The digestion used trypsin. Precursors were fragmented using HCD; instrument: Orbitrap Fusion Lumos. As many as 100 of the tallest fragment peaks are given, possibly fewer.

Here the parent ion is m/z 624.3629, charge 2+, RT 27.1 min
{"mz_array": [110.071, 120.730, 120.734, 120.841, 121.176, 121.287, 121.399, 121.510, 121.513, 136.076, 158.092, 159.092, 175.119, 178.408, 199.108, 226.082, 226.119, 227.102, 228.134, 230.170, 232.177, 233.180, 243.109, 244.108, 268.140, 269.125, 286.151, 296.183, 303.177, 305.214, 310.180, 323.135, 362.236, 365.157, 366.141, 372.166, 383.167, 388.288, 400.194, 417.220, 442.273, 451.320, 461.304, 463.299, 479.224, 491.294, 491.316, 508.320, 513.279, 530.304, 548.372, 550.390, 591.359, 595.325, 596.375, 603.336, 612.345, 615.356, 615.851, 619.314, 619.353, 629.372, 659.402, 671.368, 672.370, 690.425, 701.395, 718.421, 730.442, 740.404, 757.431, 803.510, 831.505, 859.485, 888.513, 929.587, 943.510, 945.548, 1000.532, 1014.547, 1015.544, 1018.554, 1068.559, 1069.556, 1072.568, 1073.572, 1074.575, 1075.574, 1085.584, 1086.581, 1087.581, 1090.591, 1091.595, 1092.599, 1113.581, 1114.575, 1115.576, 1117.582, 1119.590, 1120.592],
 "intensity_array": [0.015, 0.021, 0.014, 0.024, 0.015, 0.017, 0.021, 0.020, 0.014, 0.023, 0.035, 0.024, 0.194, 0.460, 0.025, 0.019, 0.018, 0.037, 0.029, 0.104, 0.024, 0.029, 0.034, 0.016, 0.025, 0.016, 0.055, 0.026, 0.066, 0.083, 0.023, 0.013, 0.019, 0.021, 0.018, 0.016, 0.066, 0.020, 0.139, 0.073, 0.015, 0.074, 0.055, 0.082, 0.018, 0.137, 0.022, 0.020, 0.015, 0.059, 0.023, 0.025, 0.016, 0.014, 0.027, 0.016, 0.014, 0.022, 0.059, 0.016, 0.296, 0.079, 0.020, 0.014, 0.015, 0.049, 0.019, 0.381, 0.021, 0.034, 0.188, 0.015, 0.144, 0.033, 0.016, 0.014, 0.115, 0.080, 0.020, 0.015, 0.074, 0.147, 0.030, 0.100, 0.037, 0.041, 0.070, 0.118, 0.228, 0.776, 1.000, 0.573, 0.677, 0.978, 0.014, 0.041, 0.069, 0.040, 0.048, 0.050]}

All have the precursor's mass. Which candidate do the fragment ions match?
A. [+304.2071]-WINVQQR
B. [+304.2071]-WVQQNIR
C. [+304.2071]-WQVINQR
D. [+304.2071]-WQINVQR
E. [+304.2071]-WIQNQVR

Answer C: [+304.2071]-WQVINQR. Matched b and y ions by option: 7 for A, 5 for B, 11 for C, 7 for D and 3 for E.

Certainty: very strong, 99%
Fragment assignments:
| m/z | ion |
|---|---|
| 175.119 | y1 |
| 303.177 | y2 |
| 417.220 | y3 |
| 530.304 | y4 |
| 629.372 | y5 |
| 757.431 | y6 |
| 491.294 | b1 |
| 619.353 | b2 |
| 718.421 | b3 |
| 831.505 | b4 |
| 945.548 | b5 |
| 158.092 | y1-17 |
| 286.151 | y2-17 |
| 400.194 | y3-17 |
| 513.279 | y4-17 |
| 612.345 | y5-17 |
| 740.404 | y6-17 |
| 701.395 | b3-17 |
| 463.299 | a1 |
| 591.359 | a2 |
| 690.425 | a3 |
| 803.510 | a4 |
| 615.356 | parent-18^2 |
| 615.851 | parent-17^2 |
| 159.092 | Imm-W |
| 305.214 | tag ion |